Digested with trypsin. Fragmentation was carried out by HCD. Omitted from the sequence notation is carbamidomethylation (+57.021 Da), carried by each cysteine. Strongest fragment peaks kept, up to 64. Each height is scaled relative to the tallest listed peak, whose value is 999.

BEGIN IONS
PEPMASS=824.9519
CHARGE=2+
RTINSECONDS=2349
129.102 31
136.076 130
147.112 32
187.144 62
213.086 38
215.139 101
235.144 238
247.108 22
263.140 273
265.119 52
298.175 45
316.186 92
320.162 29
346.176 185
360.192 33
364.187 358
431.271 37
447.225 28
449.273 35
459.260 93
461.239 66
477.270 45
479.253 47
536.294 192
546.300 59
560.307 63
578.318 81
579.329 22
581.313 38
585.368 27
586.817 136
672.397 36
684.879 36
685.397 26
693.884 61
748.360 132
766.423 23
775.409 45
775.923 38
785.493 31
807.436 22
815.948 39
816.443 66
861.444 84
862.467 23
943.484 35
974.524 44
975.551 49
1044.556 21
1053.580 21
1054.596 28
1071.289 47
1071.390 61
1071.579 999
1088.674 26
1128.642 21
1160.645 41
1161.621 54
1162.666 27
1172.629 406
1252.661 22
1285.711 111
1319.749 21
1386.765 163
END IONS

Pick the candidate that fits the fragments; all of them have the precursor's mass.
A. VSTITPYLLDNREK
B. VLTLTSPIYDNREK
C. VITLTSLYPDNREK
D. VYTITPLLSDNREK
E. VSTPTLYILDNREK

D (VYTITPLLSDNREK). Count the b and y ions that match: 3 for A, 3 for B, 3 for C, 17 for D and 3 for E.

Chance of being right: 99%
What each peak is:
147.112 y1
546.300 y4
748.360 y6
861.444 y7
974.524 y8
1071.579 y9
536.294 y9^2+
1172.629 y10
586.817 y10^2+
1285.711 y11
1386.765 y12
693.884 y12^2+
775.409 y13^2+
263.140 b2
364.187 b3
477.270 b4
578.318 b5
129.102 y1-18
479.253 y8-17^2+
684.879 y12-18^2+
346.176 b3-18
459.260 b4-18
560.307 b5-18
235.144 a2
449.273 a4
815.948 precursor-18^2+
816.443 precursor-17^2+
187.144 internal TI-28
215.139 internal TI
247.108 internal YT-18
265.119 internal YT
298.175 internal TIT-18
316.186 internal TIT
136.076 imm. Y